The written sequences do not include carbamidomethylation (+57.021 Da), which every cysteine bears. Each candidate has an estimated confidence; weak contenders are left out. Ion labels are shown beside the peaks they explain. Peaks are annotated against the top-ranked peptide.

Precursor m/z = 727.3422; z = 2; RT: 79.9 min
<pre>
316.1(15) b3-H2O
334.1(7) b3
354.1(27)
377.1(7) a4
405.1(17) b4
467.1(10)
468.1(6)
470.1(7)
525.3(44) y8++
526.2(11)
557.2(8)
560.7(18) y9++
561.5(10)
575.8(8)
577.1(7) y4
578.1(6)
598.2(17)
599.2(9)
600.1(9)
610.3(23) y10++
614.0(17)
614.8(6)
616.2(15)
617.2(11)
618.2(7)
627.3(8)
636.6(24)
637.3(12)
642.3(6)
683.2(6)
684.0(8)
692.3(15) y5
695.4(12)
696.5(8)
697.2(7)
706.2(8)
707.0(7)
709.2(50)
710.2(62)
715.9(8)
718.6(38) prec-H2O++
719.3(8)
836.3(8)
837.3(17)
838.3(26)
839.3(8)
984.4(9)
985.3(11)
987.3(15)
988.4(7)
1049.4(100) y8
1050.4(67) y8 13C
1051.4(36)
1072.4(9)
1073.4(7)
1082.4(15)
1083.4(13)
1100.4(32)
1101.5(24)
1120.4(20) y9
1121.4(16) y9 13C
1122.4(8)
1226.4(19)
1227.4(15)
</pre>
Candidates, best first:
* FSVAPM(ox)LDWTDR - high
Chemical formula: C65H96N16O20S
Precursor mass error: -0.6 ppm
Cleavages seen: 5 of 11
Protein match: tRNA-dihydrouridine(20/20a) synthase (dusA, Q8X5V6)
Residues: 28-39
Organism: Escherichia coli
Observed mass: 1452.670 Da

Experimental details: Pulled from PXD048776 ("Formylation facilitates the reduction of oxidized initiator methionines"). The analysed material came from Escherichia coli. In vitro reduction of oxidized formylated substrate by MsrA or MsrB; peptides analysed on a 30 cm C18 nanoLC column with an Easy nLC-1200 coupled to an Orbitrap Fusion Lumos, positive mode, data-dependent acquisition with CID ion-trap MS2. Conditions of this sample: method: C18 nanoLC, Orbitrap Fusion Lumos, positive mode, DDA CID. Digestion: trypsin. Fragmentation = CID. Low-resolution MS/MS; allow 0.5 m/z on fragment masses.